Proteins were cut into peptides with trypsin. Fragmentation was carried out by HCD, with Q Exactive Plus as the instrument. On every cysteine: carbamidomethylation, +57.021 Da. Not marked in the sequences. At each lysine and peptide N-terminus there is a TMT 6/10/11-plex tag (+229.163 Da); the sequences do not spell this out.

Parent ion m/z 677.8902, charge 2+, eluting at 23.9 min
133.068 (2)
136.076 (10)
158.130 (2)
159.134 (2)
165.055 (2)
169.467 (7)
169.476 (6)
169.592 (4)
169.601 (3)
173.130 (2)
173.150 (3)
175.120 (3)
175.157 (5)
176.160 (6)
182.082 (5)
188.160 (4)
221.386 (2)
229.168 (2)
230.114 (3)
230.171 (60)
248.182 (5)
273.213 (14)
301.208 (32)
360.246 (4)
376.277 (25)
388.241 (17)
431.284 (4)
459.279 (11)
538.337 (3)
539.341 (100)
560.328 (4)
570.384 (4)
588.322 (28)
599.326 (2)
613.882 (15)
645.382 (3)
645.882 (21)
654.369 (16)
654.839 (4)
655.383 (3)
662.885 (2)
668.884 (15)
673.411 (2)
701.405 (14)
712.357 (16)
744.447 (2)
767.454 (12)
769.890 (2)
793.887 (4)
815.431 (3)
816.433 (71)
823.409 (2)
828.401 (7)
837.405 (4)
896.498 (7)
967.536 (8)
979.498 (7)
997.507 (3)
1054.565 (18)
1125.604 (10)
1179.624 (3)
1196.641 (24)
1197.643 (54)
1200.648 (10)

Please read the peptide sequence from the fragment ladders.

The neutral mass calculated from the precursor m/z 677.8902 and charge 2+ is 1353.766 Da.

y series read C-terminus first; origin at water plus a proton (19.018):
y1 376.277: +357.259 = K(+229.16)
y2 539.341: +163.064 = Y
y3 654.369: +115.028 = D
y4 767.454: +113.085 = L/I
y5 896.498: +129.044 = E
y6 967.536: +71.038 = A
y7 1054.565: +87.029 = S
The whole peptide (MH+) lies 300.21 above the last y ion, matching A with the terminal +229.16

The b ladder begins at 1.007 (a proton) and is read from the N-terminus:
b1 301.208: +300.201 = A with the terminal +229.16
b2 388.241: +87.033 = S
b3 459.279: +71.038 = A
b4 588.322: +129.043 = E
b5 701.405: +113.083 = L/I
b6 816.433: +115.028 = D
b7 979.498: +163.065 = Y
Step from the last b ion to MH+ less water: 357.26 = K(+229.16)

Sequence matched: ASAEIDYK (theoretical mass 1353.755 Da). Telling L from I takes more than these masses.

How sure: very likely, 90%
Ion assignments: 136.076 is immonium Y; 230.171 is cleaved tag; 273.213 is a1; 301.208 is b1; 360.246 is a2; 376.277 is y1; 388.241 is b2; 431.284 is a3; 459.279 is b3; 539.341 is y2; 560.328 is a4; 588.322 is b4; 654.369 is y3; 668.884 is precursor-H2O²⁺; 673.411 is a5; 701.405 is b5; 767.454 is y4; 816.433 is b6; 896.498 is y5; 967.536 is y6; 979.498 is b7; 1054.565 is y7